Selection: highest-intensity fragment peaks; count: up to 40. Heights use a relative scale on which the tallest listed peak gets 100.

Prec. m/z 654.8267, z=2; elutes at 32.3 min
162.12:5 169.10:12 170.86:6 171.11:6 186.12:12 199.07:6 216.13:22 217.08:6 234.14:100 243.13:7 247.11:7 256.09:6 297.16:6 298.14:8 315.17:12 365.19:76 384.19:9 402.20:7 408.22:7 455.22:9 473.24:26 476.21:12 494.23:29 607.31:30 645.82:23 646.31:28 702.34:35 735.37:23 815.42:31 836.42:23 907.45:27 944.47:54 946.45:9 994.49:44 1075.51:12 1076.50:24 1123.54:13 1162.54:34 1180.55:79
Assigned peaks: 169.10 b2-NH3, 186.12 b2, 199.07 internal ES-H2O, 216.13 y2-H2O, 217.08 internal ES, 234.14 y2, 243.13 internal EL, 297.16 b3-H2O, 298.14 b3-NH3, 315.17 b3, 384.19 b4-H2O, 402.20 b4, 607.31 y5, 645.82 precursor-H2O++, 646.31 precursor-NH3++, 702.34 b7, 907.45 y8, 994.49 y9, 1075.51 b10, 1123.54 y10, 1162.54 b11, 1180.55 y11
Likeliest peptide: KGESQTAMELSK
Match probability: 0.99
Modified residues: none
Molecular formula: C53H93N15O21S
Calculated monoisotopic mass: 1307.6391 Da
Explained intensity: 60%
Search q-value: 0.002
Order not fixed by the main ion series: Q5-A7, M8-L10

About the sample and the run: Protein cleavage by trypsin. The instrument used was Q Exactive.